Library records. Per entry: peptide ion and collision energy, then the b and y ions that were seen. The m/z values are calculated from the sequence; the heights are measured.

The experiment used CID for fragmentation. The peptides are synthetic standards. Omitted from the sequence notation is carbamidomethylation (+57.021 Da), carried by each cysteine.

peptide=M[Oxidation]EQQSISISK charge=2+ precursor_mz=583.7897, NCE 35
234.14	49	y2
277.09	19	b2
347.23	16	y3
381.72	3	y7++
405.14	31	b3
434.26	100	y4
445.75	4	y8++
533.20	29	b4
547.34	13	y5
620.23	9	b5
634.38	40	y6
733.32	16	b6
762.44	53	y7
820.35	7	b7
890.49	60	y8
933.43	7	b8
1020.47	7	b9

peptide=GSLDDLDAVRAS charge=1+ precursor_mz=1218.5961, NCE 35
503.29	71	y5
601.28	3	b6
618.32	5	y6
731.40	95	y7
787.35	2	b8
846.43	100	y8
886.42	3	b9
961.46	5	y9
1042.52	30	b10
1074.54	4	y10
1113.55	31	b11
1161.57	1	y11

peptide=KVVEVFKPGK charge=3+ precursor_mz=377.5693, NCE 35
288.68	5	y5++
301.19	24	y3
338.21	29	y6++
402.73	5	y7++
429.28	10	y4
452.27	29	y8++
456.28	14	b4
492.80	10	b9++
501.80	100	y9++
555.35	5	b5
576.35	14	y5
675.42	10	y6
804.46	10	y7

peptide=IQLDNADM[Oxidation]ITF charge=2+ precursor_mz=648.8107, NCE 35
242.15	12	b2
267.13	45	y2
355.23	18	b3
380.22	9	y3
470.26	15	b4
527.25	24	y4
584.30	27	b5
655.34	6	b6
713.32	15	y6
770.37	12	b7
827.36	15	y7
917.40	21	b8
942.39	27	y8
1030.49	100	b9
1055.47	9	y9
1131.54	45	b10

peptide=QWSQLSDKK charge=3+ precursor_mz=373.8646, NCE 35
138.11	38	y2++
239.14	19	y4++
275.21	12	y2
295.68	31	y5++
359.71	25	y6++
403.22	100	y7++
477.27	19	y4
487.24	6	b8++
496.26	12	y8++
845.38	12	b7

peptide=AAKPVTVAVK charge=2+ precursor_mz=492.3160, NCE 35
246.18	1	y2
271.18	2	b3
317.22	1	y3
357.23	1	y7++
369.73	2	b8++
421.28	34	y8++
456.80	3	y9++
517.33	2	y5
616.40	2	y6
667.41	2	b7
713.46	100	y7
738.45	4	b8
837.52	6	b9
841.55	3	y8

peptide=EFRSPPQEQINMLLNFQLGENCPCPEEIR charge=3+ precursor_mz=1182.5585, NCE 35
417.25	5	y3
433.22	3	b3
450.72	2	y7++
486.23	2	b8++
520.25	6	b4
530.73	2	y8++
546.29	2	y4
587.75	1	y9++
606.80	2	b10++
617.30	2	b5
643.34	34	y5
663.83	3	b11++
680.78	3	y11++
714.36	1	b6
729.35	10	b12++
737.33	8	y12++
785.89	11	b13++
801.36	3	y13++
803.37	8	y6
842.42	17	b7
874.89	4	y14++
899.45	11	b15++
900.42	100	y7
931.91	5	y15++
971.46	11	b8
972.99	12	b16++
988.45	10	y16++
1037.01	16	b17++
1045.00	4	y17++
1060.46	32	y8
1093.56	48	b18++
1099.52	7	b9
1110.52	9	y18++
1122.07	13	b19++
1167.54	7	y19++
1174.50	11	y9
1186.59	3	b20++
1212.60	15	b10
1243.61	12	b21++
1288.11	5	y21++
1303.54	17	y10
1323.63	35	b22++
1326.64	10	b11
1352.63	1	y22++
1360.56	71	y11
1372.15	3	b23++
1452.17	16	b24++
1457.68	14	b12
1465.19	2	y24++
1473.65	28	y12
1500.69	1	b25++
1513.71	10	y25++
1557.23	7	y26++
1565.21	9	b26++
1570.77	12	b13
1601.70	12	y13
1683.85	14	b14
1686.28	9	b28++
1748.77	8	y14
1797.90	4	b15
1862.82	9	y15
1944.96	4	b16
1975.90	2	y16

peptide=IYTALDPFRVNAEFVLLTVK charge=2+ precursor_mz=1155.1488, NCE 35
347.23	2	y3
460.31	5	y4
562.32	2	b5
573.40	8	y5
588.82	2	b10++
645.85	2	b11++
672.47	6	y6
677.35	4	b6
681.36	4	b12++
745.89	6	b13++
774.40	2	b7
816.98	100	y14++
819.53	25	y7
868.95	24	b15++
874.49	3	y15++
921.47	1	b8
925.50	9	b16++
931.03	2	y16++
948.58	3	y8
966.55	9	y17++
982.04	2	b17++
1017.08	2	y18++
1019.61	67	y9
1032.56	7	b18++
1077.57	7	b9
1082.10	3	b19++
1098.61	7	y19++
1133.66	9	y10
1176.64	7	b10
1232.72	3	y11
1290.68	6	b11
1361.72	8	b12
1388.83	2	y12
1490.76	18	b13
1632.95	21	y14
1637.83	11	b14
1736.90	19	b15
1747.97	2	y15
1849.98	12	b16
1963.07	11	b17

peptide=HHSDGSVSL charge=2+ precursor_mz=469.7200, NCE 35
219.13	50	y2
275.13	5	b2
318.20	3	y3
360.66	18	b7++
362.16	2	b3
404.17	100	b8++
405.23	2	y4
477.18	2	b4
534.21	1	b5
621.24	7	b6
664.31	3	y7
720.31	73	b7
807.34	9	b8

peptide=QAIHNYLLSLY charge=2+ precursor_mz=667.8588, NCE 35
295.17	9	y2
382.20	10	y3
420.72	2	b7++
477.26	10	b8++
495.28	6	y4
511.77	100	y8++
520.78	28	b9++
568.31	72	y9++
577.32	12	b10++
608.37	2	y5
727.35	3	b6
840.44	12	b7
953.52	28	b8
1022.53	27	y8
1040.55	14	b9
1153.64	2	b10